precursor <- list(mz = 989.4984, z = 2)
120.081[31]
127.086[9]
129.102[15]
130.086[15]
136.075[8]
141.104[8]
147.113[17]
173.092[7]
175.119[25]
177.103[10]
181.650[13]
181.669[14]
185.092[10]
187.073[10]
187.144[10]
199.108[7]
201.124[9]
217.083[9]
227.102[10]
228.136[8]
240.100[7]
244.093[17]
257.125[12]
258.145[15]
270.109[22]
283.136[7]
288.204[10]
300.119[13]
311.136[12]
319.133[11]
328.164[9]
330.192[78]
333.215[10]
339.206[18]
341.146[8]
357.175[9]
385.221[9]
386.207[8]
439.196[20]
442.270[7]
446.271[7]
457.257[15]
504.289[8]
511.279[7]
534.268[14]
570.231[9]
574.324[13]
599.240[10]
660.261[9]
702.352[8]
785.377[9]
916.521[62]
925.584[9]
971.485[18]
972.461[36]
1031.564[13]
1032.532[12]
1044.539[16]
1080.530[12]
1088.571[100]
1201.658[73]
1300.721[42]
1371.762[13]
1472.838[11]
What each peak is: 1088.571: y11, 1201.658: y12, 916.521: y9, 1300.721: y13, 120.081: Imm-F, 175.119: y1, 244.093: b3, 1371.762: y14, 187.073: b2, 660.261: b7-H2O, 446.271: y4
Candidate sequences:
1. GEGFDTAVIGDGTQALTAVR	0.99
Calculated monoisotopic mass: 1976.9803 Da
Cleavages seen: 9 of 19
Protein: DNA-binding response regulator MtrA (mtrA, P9WGM7)
Residues: 27-46
Protein's organism: Mycobacterium tuberculosis
Residues whose order the peaks leave open: G1-E2, F4-T6, G10-D11, G12-L16, T17-V19

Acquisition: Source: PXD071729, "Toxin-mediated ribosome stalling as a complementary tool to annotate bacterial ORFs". Species of origin: Mycobacterium tuberculosis H37Rv. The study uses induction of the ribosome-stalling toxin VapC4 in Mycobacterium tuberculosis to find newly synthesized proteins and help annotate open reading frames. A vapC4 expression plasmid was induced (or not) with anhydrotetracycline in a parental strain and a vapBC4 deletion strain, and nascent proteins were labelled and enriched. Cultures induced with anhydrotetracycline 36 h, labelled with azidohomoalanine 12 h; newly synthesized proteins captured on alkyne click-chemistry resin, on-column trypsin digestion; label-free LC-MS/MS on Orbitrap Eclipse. Proteolysis: trypsin. MS used: Orbitrap Eclipse.